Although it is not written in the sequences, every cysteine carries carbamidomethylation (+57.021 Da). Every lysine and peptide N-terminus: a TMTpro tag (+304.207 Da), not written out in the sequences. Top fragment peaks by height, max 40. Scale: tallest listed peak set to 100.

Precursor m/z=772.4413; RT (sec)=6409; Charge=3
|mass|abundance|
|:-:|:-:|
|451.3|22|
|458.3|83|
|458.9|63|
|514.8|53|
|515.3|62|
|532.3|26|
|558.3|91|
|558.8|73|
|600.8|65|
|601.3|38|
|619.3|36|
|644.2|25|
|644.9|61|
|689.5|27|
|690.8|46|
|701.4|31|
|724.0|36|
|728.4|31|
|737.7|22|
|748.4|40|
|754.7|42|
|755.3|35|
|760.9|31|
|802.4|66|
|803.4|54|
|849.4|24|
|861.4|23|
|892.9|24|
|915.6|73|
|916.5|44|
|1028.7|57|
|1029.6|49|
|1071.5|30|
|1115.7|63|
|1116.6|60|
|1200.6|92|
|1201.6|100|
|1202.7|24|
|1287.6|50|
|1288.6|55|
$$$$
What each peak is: 532.3 = y4, 600.8 = y10 2+, 619.3 = y5, 644.2 = y11 2+, 689.5 = b4, 701.4 = y12 2+, 728.4 = b11 2+, 748.4 = y6, 802.4 = b5, 849.4 = b13 2+, 861.4 = y7, 892.9 = b14 2+, 915.6 = b6, 916.5 = b6 iso1, 1028.7 = b7, 1071.5 = b17 2+, 1115.7 = b8, 1200.6 = y10, 1287.6 = y11
Proposed peptide: VIDGLILSPLELESEDLR
Confidence in the match: 99%
Other candidates: none
Modified residues: only the fixed ones | Chemical formula: C97[13C]7H176N22[15N]2O34 | Calculated mass: 2314.2956 Da | Error: +2.8 ppm | Matched intensity: 43% | Backbone bonds with an ion: 10 of 17 | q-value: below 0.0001 | Protein: Transcriptional regulator (KY5_7373c, A0A291QL18) | Observed mass: 2314.302 Da

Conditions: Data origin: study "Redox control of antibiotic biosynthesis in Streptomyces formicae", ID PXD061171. organism=Streptomyces formicae. Digestion protease: trypsin. MS/MS on Orbitrap Eclipse, fragmentation by CID. The fragment scans are low resolution (about ±0.5 m/z).